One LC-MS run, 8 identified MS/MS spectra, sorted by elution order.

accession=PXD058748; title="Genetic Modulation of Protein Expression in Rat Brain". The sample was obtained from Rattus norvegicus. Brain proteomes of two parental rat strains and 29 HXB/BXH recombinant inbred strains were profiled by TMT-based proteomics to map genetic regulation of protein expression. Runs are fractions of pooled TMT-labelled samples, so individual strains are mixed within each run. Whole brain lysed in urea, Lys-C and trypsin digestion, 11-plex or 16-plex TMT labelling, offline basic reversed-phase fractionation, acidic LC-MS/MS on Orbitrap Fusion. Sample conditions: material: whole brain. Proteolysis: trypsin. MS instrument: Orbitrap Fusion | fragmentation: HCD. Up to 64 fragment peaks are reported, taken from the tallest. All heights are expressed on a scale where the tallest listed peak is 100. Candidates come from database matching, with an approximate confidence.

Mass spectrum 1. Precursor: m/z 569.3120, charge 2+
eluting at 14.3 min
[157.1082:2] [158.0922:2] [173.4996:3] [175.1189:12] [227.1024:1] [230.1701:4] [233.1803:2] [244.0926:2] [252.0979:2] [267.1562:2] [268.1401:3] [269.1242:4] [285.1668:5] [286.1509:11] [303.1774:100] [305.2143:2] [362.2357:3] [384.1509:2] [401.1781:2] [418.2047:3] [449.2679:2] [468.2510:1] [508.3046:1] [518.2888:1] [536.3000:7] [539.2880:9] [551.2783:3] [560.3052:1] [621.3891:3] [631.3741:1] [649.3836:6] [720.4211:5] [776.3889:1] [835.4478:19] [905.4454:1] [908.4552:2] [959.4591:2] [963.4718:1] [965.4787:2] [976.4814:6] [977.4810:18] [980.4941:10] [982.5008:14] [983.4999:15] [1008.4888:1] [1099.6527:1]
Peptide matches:
* [TMTpro]-GSSLADQR | high
Backbone bonds with an ion: 7 of 7
Matched peaks: 175.1189 -> y1, 303.1774 -> y2, 418.2047 -> y3, 776.3889 -> y7, 362.2357 -> b1, 449.2679 -> b2, 536.3000 -> b3, 649.3836 -> b4, 720.4211 -> b5, 835.4478 -> b6, 157.1082 -> y1-H2O, 158.0922 -> y1-NH3, 285.1668 -> y2-H2O, 286.1509 -> y2-NH3, 401.1781 -> y3-NH3, 518.2888 -> b3-H2O, 631.3741 -> b4-H2O, 508.3046 -> a3, 621.3891 -> a4, 560.3052 -> precursor-H2O^2, 244.0926 -> internal-DQ, 305.2143 -> intact tag

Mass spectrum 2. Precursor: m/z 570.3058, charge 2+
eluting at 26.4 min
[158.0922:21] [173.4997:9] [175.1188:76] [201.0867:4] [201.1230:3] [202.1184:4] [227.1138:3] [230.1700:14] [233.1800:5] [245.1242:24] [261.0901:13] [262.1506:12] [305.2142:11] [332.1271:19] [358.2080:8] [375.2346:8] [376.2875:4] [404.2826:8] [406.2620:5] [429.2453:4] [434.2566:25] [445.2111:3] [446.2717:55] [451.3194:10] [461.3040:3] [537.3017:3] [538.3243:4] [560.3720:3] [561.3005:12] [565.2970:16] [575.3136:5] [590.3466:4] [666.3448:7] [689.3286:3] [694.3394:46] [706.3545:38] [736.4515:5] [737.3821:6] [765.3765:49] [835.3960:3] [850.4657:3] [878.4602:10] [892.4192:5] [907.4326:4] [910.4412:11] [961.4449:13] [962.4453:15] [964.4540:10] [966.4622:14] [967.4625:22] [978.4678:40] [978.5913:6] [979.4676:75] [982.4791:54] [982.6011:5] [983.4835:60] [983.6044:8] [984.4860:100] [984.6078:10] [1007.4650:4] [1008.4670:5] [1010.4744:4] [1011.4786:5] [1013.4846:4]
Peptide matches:
* [TMTpro]-EMEALSR | high
Backbone bonds with an ion: 6 of 6
Matched peaks: 175.1188 -> y1, 262.1506 -> y2, 375.2346 -> y3, 446.2717 -> y4, 575.3136 -> y5, 706.3545 -> y6, 434.2566 -> b1, 565.2970 -> b2, 694.3394 -> b3, 765.3765 -> b4, 878.4602 -> b5, 158.0922 -> y1-NH3, 245.1242 -> y2-NH3, 358.2080 -> y3-NH3, 429.2453 -> y4-NH3, 689.3286 -> y6-NH3, 406.2620 -> a1, 537.3017 -> a2, 666.3448 -> a3, 737.3821 -> a4, 850.4657 -> a5, 561.3005 -> precursor-H2O^2, 201.0867 -> internal-EA, 201.1230 -> internal-LS, 261.0901 -> internal-ME, 332.1271 -> internal-MEA, 445.2111 -> internal-MEAL, 305.2142 -> intact tag

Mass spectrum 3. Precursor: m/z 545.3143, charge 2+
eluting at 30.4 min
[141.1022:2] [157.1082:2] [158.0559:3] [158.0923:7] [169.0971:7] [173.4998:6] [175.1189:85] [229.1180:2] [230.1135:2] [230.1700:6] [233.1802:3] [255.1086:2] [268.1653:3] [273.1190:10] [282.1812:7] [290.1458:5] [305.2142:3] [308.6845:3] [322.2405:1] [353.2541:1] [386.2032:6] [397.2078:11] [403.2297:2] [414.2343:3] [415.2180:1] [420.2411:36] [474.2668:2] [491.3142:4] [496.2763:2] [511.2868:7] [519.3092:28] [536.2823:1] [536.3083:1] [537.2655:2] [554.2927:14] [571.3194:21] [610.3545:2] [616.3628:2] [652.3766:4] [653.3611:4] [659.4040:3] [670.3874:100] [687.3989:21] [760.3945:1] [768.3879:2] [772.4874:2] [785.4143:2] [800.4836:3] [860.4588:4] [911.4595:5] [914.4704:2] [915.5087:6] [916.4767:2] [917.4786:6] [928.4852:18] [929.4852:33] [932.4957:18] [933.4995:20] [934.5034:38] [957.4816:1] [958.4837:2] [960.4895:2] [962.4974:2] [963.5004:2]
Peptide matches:
* [TMTpro]-DVPALDR | high
Backbone bonds with an ion: 6 of 6
Matched peaks: 175.1189 -> y1, 290.1458 -> y2, 403.2297 -> y3, 474.2668 -> y4, 571.3194 -> y5, 670.3874 -> y6, 420.2411 -> b1, 519.3092 -> b2, 616.3628 -> b3, 687.3989 -> b4, 800.4836 -> b5, 915.5087 -> b6, 157.1082 -> y1-H2O, 158.0923 -> y1-NH3, 273.1190 -> y2-NH3, 386.2032 -> y3-NH3, 554.2927 -> y5-NH3, 652.3766 -> y6-H2O, 653.3611 -> y6-NH3, 491.3142 -> a2, 659.4040 -> a4, 772.4874 -> a5, 536.3083 -> precursor-H2O^2, 141.1022 -> internal-PA-CO, 169.0971 -> internal-PA, 229.1180 -> internal-LD, 268.1653 -> internal-VPA, 282.1812 -> internal-PAL, 397.2078 -> internal-PALD, 305.2142 -> intact tag

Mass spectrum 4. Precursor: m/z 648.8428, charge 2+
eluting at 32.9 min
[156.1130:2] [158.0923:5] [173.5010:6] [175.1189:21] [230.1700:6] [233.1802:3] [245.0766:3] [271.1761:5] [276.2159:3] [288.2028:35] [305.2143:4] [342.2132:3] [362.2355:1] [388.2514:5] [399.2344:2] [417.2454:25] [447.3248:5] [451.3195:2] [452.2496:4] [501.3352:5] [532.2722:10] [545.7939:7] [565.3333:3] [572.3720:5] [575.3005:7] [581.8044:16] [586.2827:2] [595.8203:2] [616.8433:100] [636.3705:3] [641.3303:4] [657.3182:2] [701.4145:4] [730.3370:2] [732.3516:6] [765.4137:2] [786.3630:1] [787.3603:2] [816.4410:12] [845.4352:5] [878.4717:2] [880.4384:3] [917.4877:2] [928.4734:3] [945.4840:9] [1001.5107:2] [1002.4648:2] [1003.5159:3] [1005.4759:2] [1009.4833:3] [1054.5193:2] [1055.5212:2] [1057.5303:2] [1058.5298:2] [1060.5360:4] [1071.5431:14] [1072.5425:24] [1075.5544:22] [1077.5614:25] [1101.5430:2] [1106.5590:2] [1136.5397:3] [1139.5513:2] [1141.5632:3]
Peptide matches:
* [TMTpro]-M[Oxidation]LAEDELR | high
Backbone bonds with an ion: 7 of 7
Matched peaks: 175.1189 -> y1, 288.2028 -> y2, 417.2454 -> y3, 532.2722 -> y4, 732.3516 -> y6, 845.4352 -> y7, 452.2496 -> b1, 565.3333 -> b2, 636.3705 -> b3, 765.4137 -> b4, 880.4384 -> b5, 1009.4833 -> b6, 158.0923 -> y1-NH3, 271.1761 -> y2-NH3, 399.2344 -> y3-H2O, 501.3352 -> b2-CH4SO, 572.3720 -> b3-CH4SO, 701.4145 -> b4-CH4SO, 816.4410 -> b5-CH4SO, 945.4840 -> b6-CH4SO, 616.8433 -> precursor-CH4SO^2, 305.2143 -> intact tag

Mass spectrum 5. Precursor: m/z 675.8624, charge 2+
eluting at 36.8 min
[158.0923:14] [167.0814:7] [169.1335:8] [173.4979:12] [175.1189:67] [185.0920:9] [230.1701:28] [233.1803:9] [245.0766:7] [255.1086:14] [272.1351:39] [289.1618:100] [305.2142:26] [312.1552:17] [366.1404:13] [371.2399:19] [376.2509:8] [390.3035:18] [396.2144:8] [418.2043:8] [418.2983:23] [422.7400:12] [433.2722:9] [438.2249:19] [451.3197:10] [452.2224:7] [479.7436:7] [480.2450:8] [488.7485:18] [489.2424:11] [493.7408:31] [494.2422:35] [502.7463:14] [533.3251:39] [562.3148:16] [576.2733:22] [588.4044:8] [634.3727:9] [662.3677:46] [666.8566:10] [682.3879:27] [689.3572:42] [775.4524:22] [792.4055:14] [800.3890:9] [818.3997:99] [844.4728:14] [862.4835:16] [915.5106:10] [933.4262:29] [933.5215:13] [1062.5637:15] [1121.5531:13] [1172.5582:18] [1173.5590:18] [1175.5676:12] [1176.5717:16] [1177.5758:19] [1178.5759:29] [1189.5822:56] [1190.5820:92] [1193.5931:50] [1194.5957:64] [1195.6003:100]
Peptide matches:
* [TMTpro]-LDELSAENR | high
Backbone bonds with an ion: 8 of 8
Matched peaks: 175.1189 -> y1, 289.1618 -> y2, 418.2043 -> y3, 489.2424 -> y4, 576.2733 -> y5, 689.3572 -> y6, 818.3997 -> y7, 933.4262 -> y8, 418.2983 -> b1, 533.3251 -> b2, 662.3677 -> b3, 775.4524 -> b4, 862.4835 -> b5, 933.5215 -> b6, 1062.5637 -> b7, 158.0923 -> y1-NH3, 272.1351 -> y2-NH3, 800.3890 -> y7-H2O, 844.4728 -> b5-H2O, 915.5106 -> b6-H2O, 390.3035 -> a1, 634.3727 -> a3, 666.8566 -> precursor-H2O^2, 245.0766 -> internal-DE, 305.2142 -> intact tag

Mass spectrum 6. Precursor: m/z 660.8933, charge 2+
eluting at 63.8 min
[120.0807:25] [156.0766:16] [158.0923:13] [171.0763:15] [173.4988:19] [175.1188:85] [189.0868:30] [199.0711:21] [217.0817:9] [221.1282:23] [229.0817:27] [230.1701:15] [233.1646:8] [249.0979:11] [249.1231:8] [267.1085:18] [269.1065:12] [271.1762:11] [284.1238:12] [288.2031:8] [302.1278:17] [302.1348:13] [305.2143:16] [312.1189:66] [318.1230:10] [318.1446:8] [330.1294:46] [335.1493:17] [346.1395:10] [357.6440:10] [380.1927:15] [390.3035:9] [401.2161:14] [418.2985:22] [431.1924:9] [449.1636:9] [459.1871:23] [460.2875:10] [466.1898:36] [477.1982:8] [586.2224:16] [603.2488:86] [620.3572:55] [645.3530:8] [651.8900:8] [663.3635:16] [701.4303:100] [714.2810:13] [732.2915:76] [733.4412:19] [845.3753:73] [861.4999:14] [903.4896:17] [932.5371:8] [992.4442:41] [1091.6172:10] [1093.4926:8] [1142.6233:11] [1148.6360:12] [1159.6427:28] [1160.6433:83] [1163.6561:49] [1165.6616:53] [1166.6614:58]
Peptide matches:
* [TMTpro]-LSDLQATLR | high
Backbone bonds with an ion: 7 of 8
Matched peaks: 175.1188 -> y1, 288.2031 -> y2, 460.2875 -> y4, 701.4303 -> y6, 903.4896 -> y8, 418.2985 -> b1, 620.3572 -> b3, 733.4412 -> b4, 861.4999 -> b5, 932.5371 -> b6, 158.0923 -> y1-NH3, 271.1762 -> y2-NH3, 390.3035 -> a1, 651.8900 -> precursor-H2O^2, 305.2143 -> intact tag

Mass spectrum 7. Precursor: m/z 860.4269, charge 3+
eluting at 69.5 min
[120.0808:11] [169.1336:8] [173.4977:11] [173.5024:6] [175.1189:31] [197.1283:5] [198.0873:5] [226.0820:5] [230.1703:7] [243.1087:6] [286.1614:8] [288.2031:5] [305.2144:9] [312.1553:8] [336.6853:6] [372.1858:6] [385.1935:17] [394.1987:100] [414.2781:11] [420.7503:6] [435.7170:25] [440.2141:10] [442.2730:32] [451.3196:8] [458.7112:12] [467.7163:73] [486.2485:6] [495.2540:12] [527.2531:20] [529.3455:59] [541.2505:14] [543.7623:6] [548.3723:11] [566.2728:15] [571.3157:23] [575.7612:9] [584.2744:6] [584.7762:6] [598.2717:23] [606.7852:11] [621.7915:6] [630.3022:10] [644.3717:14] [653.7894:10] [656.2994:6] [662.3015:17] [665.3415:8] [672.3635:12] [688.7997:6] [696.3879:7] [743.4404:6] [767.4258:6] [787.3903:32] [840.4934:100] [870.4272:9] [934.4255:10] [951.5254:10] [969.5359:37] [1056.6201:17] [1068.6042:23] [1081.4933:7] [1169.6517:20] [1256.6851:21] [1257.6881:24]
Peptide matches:
* [TMTpro]-HETDM[Oxidation]FNQSTVEPVDQLLR | high
Backbone bonds with an ion: 17 of 18
Matched peaks: 175.1189 -> y1, 288.2031 -> y2, 529.3455 -> y4, 644.3717 -> y5, 743.4404 -> y6, 840.4934 -> y7, 420.7503 -> y7^2, 969.5359 -> y8, 1068.6042 -> y9, 1169.6517 -> y10, 1256.6851 -> y11, 442.2730 -> b1, 571.3157 -> b2, 286.1614 -> b2^2, 672.3635 -> b3, 336.6853 -> b3^2, 787.3903 -> b4, 394.1987 -> b4^2, 934.4255 -> b5, 467.7163 -> b5^2, 1081.4933 -> b6, 541.2505 -> b6^2, 598.2717 -> b7^2, 662.3015 -> b8^2, 951.5254 -> y8-H2O, 385.1935 -> b4-H2O^2, 870.4272 -> b5-CH4SO, 458.7112 -> b5-H2O^2, 653.7894 -> b8-NH3^2, 414.2781 -> a1, 169.1336 -> internal-PV-CO, 197.1283 -> internal-PV, 243.1087 -> internal-NQ, 312.1553 -> internal-PVD, 440.2141 -> internal-PVDQ, 120.0808 -> imm F, 305.2144 -> intact tag, 1257.6881 -> y11+i

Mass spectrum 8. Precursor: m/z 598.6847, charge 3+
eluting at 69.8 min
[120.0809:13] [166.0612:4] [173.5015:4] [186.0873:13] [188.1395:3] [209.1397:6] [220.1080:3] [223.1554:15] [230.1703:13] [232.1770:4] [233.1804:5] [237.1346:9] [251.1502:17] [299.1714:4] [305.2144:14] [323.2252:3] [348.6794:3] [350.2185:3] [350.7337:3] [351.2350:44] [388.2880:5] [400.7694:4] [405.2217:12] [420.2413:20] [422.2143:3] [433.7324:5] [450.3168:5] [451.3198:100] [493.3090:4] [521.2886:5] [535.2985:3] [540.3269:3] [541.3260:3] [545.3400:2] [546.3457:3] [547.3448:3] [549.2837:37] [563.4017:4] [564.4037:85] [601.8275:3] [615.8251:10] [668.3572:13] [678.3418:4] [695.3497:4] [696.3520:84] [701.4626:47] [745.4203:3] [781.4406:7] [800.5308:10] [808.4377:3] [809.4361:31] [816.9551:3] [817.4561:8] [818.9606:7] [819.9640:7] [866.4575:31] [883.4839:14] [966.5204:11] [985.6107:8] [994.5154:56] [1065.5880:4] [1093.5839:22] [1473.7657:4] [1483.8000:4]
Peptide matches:
* [TMTpro]-DEFLGQVHLK[TMTpro] | high
Backbone bonds with an ion: 9 of 9
Matched peaks: 451.3198 -> y1, 564.4037 -> y2, 701.4626 -> y3, 351.2350 -> y3^2, 800.5308 -> y4, 400.7694 -> y4^2, 985.6107 -> y6, 493.3090 -> y6^2, 420.2413 -> b1, 549.2837 -> b2, 696.3520 -> b3, 809.4361 -> b4, 866.4575 -> b5, 994.5154 -> b6, 1093.5839 -> b7, 615.8251 -> b8^2, 678.3418 -> b3-H2O, 521.2886 -> a2, 668.3572 -> a3, 781.4406 -> a4, 966.5204 -> a6, 1065.5880 -> a7, 186.0873 -> internal-GQ, 209.1397 -> internal-VH-CO, 223.1554 -> internal-HL-CO, 237.1346 -> internal-VH, 251.1502 -> internal-HL, 299.1714 -> internal-LGQ, 350.2185 -> internal-VHL, 422.2143 -> internal-GQVH, 120.0809 -> imm F, 305.2144 -> intact tag